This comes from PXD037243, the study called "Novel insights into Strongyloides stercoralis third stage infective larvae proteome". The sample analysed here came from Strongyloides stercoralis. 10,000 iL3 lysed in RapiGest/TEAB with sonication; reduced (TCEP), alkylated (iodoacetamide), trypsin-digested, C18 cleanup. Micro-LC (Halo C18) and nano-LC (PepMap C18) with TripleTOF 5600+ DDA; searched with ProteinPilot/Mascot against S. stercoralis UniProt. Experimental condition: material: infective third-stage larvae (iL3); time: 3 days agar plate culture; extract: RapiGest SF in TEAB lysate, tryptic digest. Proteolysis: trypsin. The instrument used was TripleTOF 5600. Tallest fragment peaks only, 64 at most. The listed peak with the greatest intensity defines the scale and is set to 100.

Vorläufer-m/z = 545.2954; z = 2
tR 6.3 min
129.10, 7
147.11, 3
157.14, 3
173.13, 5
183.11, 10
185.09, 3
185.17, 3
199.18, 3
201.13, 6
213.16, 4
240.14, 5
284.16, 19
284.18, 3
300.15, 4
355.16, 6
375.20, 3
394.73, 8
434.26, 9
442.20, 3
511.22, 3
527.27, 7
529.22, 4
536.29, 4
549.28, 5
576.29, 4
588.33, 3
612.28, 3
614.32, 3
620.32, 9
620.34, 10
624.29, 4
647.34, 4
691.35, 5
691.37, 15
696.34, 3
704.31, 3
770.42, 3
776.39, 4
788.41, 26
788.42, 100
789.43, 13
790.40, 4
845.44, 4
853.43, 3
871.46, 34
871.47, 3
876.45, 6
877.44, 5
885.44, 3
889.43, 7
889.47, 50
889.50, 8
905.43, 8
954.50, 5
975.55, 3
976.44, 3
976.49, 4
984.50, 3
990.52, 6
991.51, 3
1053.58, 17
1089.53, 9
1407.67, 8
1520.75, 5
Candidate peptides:
1) VTTPAADSSIK: 0.99
Formula: C46H80N12O18
Theoretical neutral mass: 1088.5714 Da
Error: +4.5 ppm
Bond coverage: 8 of 10
Order taken from the database: S8-I10
Fragment ions: 147.11 y(1); 434.26 y(4); 549.28 y(5); 620.32 y(6); 691.37 y(7); 788.42 y(8); 889.47 y(9); 990.52 y(10); 201.13 b(2); 129.10 y(1)-H2O; 770.42 y(8)-H2O; 871.46 y(9)-H2O; 183.11 b(2)-H2O; 284.16 b(3)-H2O; 173.13 a(2); 536.29 p-H2O 2+; 240.14 int PAA; 300.15 int TTP; 355.16 int PAAD